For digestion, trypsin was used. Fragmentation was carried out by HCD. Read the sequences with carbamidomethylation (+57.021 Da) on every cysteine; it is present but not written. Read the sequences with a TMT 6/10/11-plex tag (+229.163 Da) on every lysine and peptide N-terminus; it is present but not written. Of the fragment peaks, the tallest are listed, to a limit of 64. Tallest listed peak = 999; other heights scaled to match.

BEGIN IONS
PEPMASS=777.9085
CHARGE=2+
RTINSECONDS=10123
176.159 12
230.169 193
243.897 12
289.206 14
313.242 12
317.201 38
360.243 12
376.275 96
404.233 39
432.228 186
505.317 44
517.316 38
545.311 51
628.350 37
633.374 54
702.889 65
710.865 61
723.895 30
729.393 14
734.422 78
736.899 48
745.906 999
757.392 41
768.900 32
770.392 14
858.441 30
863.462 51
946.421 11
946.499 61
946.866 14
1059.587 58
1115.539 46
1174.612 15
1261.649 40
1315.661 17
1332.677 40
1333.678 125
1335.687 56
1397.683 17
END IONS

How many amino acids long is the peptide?
The peptide is 9 residues long.

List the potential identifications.
SDLM[Oxidation]ETQEK
Certainty: 0.99

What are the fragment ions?
precursor-CH4SO²⁺: 745.906
tag ion: 230.169
b(2): 432.228
y(1): 376.275
y(4): 734.422
y(6)-CH4SO: 946.499
y(7)-CH4SO: 1059.587
y(3): 633.374
y(5): 863.462
b(3): 545.311
b(8)-CH4SO: 1115.539
y(2): 505.317
b(5)-CH4SO: 757.392
a(2): 404.233
b(1): 317.201
a(3): 517.316
b(4)-CH4SO: 628.350
precursor-H2O²⁺: 768.900
b(6)-CH4SO: 858.441
y(8)-CH4SO: 1174.612
a(1): 289.206

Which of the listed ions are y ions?
y1, y2, y3, y4 and y5.

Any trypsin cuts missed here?
The peptide contains none.

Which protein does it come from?
Cilia- and flagella-associated protein 58 (CFAP58, A8HUA1), residues 171 to 179.